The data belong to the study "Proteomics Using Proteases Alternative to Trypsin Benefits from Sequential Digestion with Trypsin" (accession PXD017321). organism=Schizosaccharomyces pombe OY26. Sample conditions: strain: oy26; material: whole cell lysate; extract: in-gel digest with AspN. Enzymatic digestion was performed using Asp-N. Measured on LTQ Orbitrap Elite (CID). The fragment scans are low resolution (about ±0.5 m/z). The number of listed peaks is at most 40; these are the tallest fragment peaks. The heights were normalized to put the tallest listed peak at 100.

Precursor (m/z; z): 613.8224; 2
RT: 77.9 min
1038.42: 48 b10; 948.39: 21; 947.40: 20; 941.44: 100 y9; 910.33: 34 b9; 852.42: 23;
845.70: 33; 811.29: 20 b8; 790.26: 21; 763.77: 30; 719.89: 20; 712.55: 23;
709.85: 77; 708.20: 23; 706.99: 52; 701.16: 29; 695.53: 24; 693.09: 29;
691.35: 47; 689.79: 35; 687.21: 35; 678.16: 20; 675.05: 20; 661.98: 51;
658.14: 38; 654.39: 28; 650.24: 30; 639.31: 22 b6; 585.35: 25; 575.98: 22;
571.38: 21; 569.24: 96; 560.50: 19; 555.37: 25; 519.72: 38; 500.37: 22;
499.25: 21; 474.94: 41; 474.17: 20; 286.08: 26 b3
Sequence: DAVPQQTAVQVA, highly likely
Mods: none
Chemical formula: C52H87N15O19
Mass error: -0.0 ppm
Explained intensity: 19%
Backbone bonds with an ion: 5 of 11
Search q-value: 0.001
Organism: Schizosaccharomyces pombe
Stretches of unproven order: D1-V3, P4-Q6, T7-A8, V11-A12